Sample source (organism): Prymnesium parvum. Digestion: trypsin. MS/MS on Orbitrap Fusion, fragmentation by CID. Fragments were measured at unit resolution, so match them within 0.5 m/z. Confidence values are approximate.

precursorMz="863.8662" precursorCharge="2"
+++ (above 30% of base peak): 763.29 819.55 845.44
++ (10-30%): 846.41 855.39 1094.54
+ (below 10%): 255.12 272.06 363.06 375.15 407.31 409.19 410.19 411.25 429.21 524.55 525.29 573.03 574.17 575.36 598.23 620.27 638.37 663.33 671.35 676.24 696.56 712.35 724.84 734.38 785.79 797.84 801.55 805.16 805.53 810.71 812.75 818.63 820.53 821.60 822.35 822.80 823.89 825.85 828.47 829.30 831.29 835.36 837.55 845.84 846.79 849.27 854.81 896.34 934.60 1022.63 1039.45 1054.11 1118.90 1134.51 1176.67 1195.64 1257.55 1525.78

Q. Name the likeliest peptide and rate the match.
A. NSPGNYC(cam)EETAESIR
Posterior probability: 99%
Could also be: none

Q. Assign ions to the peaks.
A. y3 375.15, y5 575.36, y6 676.24, y13++ 763.29, y7 805.53, y8 934.60, y9 1094.54, b10-H2O 1134.51, y10 1257.55, y13 1525.78

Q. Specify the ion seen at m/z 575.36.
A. The peak at m/z 575.36 comes from y5, that is, the last 5 residues (AESIR), charge 1+.

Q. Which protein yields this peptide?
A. Guanine deaminase (AB1Y20_001666, A0AB34KC02), residues 181 to 195.